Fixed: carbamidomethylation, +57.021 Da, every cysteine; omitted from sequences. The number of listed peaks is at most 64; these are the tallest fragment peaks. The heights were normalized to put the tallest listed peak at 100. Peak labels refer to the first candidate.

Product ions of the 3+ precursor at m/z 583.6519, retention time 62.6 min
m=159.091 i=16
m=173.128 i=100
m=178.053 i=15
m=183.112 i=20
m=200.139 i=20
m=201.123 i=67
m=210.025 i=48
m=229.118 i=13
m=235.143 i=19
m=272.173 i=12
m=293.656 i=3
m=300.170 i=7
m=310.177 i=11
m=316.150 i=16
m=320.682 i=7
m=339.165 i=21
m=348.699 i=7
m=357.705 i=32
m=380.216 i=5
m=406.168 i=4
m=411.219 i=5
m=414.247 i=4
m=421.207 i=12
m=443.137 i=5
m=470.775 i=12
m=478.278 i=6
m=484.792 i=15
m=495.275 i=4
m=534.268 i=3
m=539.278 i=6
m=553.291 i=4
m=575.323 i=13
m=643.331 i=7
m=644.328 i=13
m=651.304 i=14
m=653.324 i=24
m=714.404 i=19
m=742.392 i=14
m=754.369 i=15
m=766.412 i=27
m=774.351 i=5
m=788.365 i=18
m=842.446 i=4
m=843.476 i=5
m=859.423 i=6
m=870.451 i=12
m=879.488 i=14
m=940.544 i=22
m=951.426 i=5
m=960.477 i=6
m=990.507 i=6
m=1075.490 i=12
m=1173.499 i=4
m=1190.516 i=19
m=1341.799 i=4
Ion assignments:
  411.219 y3+
  539.278 y4+
  653.324 y5+
  766.412 y6+
  879.488 y7+
  293.656 b4++
  643.331 b5+
  742.392 b6+
  870.451 b7+
  990.507 y8-NH3+
  495.275 y8-H2O++
  714.404 a6+
  159.091 Imm-W
Likeliest peptide: RKWDGVQILNQYTK, 99%
Modifications: none
Calculated mass: 1747.9370 Da
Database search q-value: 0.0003
Neutral mass: 1747.934 Da

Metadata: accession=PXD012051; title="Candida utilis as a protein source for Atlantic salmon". The sample was obtained from Salmo salar. Sample details: material: blood plasma. Cleavage enzyme: trypsin. Acquisition instrument: Q Exactive.